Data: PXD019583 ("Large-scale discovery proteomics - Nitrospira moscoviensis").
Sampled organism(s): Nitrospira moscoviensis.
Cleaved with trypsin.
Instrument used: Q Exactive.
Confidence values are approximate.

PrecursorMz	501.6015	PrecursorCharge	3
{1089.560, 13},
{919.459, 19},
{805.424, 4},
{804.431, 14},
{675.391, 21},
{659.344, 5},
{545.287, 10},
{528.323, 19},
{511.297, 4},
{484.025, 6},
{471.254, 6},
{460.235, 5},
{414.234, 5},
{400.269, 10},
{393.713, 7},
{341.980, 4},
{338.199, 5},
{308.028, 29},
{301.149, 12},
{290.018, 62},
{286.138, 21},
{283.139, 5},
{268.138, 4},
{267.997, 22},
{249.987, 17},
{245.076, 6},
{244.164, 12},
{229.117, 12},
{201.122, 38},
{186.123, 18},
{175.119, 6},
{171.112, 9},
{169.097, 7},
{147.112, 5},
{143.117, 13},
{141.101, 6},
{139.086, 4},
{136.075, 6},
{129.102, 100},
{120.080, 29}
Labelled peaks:
- 147.112: y1
- 244.164: y2
- 400.269: y3
- 528.323: y4
- 675.391: y5
- 338.199: y5^2
- 804.431: y6
- 919.459: y7
- 460.235: y7^2
- 1089.560: y9
- 545.287: y9^2
- 659.344: y11^2
- 186.123: b2
- 301.149: b3
- 414.234: b4
- 471.254: b5
- 129.102: y1-H2O
- 511.297: y4-NH3
- 393.713: y6-H2O^2
- 169.097: b2-NH3
- 283.139: b3-H2O
- 286.138: int DIG
- 120.080: immonium F
Proposed sequence: GKDIGLDEFQRPK
Estimated confidence: 0.99
Could also be: -
Chemical formula: C66H107N19O21 | Calculated mass: 1501.7889 Da | Mass error: -4.1 ppm | Explained intensity: 59% | Cleavages seen: 11 of 12 | Protein match: Putative NiFe hydrogenase small subunit (hupS, A0A088NA13) | Location: 180-192 | Order taken from the database: G1-K2